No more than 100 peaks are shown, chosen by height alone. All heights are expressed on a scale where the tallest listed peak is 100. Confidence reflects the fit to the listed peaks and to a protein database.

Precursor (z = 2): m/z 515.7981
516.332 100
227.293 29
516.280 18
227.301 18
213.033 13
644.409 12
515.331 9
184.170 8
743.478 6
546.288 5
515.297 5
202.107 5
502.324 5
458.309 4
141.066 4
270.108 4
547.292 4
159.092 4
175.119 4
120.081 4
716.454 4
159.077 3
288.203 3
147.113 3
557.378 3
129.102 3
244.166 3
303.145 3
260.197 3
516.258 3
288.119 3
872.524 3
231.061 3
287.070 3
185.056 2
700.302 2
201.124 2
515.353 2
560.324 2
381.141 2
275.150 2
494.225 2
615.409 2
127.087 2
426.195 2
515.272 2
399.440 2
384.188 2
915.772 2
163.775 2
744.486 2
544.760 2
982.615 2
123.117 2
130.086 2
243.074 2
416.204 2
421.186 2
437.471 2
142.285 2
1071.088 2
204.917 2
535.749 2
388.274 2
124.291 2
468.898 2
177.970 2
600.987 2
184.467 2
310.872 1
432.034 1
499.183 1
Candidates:
  GTEVSVGLLR (almost certain)
PTMs: none
Elemental formula: C44H79N13O15
Precursor error: -0.2 ppm
Cleavages seen: 7 of 9
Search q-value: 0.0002
From protein: Integrin alpha-10 (ITGA10, O75578)
Position in protein: 1058-1067
Protein's organism: Homo sapiens
Stretches of unproven order: G1-T2, G7-L8
Ion assignments: 141.066 (b(2)-H2O), 159.077 (b(2)), 175.119 (y(1)), 270.108 (b(3)-H2O), 288.119 (b(3)), 288.203 (y(2)), 458.309 (y(4)), 557.378 (y(5)), 644.409 (y(6)), 743.478 (y(7)), 744.486 (y(7) isotope), 872.524 (y(8))

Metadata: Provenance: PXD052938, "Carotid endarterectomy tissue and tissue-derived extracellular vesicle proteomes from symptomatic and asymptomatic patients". Organism(s): Homo sapiens. Tissue was pulverised and extracted in RIPA buffer. EVs were isolated by collagenase digestion, size exclusion chromatography and density gradient ultracentrifugation. Digestion used the PreOmics iST kit (Lys-C/trypsin). Label-free LC-MS/MS was run on an Orbitrap Exploris 480. The protein sample was treated with trypsin for digestion. Acquired on Orbitrap Exploris 480 with HCD.